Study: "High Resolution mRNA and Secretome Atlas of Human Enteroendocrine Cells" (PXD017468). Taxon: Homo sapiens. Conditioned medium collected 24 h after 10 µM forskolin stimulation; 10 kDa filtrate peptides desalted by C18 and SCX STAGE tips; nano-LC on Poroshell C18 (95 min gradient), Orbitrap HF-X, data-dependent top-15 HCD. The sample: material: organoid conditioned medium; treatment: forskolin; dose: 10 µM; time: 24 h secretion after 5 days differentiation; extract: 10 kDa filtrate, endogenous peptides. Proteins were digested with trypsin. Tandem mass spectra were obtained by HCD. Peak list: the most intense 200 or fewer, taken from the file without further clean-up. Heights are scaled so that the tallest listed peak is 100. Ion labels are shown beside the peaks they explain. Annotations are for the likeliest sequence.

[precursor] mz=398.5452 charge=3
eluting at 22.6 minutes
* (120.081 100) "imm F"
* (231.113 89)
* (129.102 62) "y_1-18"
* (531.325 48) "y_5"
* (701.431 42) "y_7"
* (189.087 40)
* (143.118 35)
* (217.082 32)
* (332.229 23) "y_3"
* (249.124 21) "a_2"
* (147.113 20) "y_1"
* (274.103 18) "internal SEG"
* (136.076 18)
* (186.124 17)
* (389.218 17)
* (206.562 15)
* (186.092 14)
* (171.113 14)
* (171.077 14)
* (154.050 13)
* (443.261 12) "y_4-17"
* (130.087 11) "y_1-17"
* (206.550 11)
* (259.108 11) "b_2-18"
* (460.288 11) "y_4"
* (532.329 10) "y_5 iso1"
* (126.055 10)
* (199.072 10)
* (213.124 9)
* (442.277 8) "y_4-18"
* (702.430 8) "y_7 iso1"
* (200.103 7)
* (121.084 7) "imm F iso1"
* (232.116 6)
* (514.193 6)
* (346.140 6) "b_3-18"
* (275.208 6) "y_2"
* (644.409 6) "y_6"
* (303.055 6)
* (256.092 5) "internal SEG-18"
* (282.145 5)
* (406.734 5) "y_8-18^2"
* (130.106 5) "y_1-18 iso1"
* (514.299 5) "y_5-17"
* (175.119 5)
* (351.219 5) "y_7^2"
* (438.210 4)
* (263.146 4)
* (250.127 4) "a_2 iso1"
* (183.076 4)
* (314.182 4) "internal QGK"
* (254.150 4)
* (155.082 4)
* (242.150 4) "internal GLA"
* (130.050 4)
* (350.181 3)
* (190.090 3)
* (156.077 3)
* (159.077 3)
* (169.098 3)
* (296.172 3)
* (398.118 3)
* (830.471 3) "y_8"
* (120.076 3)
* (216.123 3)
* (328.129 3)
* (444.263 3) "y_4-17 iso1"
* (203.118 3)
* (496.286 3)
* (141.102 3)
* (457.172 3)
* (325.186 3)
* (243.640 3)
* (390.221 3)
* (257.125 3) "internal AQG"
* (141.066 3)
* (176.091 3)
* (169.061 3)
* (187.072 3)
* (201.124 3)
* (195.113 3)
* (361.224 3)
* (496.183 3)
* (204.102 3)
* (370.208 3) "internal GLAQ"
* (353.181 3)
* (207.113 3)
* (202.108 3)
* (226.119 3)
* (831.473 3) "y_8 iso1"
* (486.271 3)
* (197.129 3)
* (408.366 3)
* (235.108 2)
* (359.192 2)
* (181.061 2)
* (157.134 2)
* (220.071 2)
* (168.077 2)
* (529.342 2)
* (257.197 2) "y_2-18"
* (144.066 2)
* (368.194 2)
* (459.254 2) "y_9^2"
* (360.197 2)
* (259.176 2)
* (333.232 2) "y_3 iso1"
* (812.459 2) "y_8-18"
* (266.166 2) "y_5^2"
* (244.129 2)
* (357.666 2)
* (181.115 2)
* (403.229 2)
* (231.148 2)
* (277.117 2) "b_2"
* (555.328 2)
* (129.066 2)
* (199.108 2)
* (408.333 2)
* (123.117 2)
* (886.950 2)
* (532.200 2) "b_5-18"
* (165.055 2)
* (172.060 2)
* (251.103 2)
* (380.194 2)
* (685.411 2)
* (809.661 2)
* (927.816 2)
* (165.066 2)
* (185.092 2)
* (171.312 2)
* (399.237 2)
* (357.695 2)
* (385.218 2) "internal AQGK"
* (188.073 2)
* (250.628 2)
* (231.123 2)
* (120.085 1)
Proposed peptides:
#1 EFSEGLAQGKK (confidence 0.99)
Calculated monoisotopic mass: 1192.6088 Da; Intensity explained: 46%; Cleavages seen: 9 of 10; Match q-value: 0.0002; From protein: Noggin (NOG, Q13253); Precursor neutral mass: 1192.614 Da; Peptide ends: one end was not made by the enzyme